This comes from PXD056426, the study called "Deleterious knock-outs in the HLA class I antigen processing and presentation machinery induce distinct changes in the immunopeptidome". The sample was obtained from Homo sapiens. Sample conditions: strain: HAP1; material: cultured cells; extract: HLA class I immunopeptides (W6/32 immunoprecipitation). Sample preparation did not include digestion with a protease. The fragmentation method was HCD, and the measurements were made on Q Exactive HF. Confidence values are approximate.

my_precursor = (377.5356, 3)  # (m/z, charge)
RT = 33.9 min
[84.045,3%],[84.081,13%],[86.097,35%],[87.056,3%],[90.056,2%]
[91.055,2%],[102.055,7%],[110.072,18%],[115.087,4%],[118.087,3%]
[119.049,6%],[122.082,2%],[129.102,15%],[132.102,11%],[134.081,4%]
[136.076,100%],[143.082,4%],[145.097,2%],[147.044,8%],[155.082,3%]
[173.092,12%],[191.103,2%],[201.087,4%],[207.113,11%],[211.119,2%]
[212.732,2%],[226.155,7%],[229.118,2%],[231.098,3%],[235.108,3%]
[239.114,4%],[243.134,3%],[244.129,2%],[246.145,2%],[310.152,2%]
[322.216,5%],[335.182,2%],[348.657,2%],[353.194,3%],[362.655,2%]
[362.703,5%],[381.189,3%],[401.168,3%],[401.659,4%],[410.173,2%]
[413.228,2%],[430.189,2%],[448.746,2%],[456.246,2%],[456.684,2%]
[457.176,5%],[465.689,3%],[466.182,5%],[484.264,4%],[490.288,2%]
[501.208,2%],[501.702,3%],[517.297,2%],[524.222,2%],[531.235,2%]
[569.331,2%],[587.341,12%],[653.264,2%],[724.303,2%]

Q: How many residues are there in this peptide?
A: 10 residues long.

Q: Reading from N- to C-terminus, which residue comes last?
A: L/I, leucine or isoleucine.

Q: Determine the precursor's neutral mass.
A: M = (m/z − 1.00728) × 3 = 1129.585 Da.

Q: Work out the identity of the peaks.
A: [(132.102, "y1+ +L"), (490.288, "y4+ +KTE"), (587.341, "y5+ +P"), (362.703, "y6++ +H"), (413.228, "y7++ +T"), (448.746, "y8++ +A"), (484.264, "y9++ +A"), (235.108, "b2+ +YA"), (243.134, "y2-H2O+"), (569.331, "y5-H2O+"), (207.113, "a2+"), (115.087, "internal-AA-CO"), (143.082, "internal-AA"), (145.097, "internal-AT-CO"), (155.082, "internal-AT-H2O"), (173.092, "internal-AT"), (211.119, "internal-TH-CO"), (226.155, "internal-PK"), (231.098, "internal-TE"), (239.114, "internal-TH"), (244.129, "internal-AAT"), (310.152, "internal-ATH"), (381.189, "internal-AATH"), (456.246, "internal-PKTE"), (84.045, "Imm-E-H2O"), (84.081, "Imm-K-NH3"), (86.097, "Imm-L/I"), (102.055, "Imm-E"), (110.072, "Imm-H"), (136.076, "Imm-Y")]

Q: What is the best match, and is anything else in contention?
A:
1. YAATHPKTEL (prob. 0.99)

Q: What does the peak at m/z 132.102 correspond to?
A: The ion y1+ gives the peak at m/z 132.102; it corresponds to the last residue (L), charge 1+.

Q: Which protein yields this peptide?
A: Cerebral dopamine neurotrophic factor (CDNF, Q49AH0), residues 178 to 187.

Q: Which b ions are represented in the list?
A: b2.

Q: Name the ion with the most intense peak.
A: That peak, m/z 136.076, is Imm-Y: the immonium ion of tyrosine.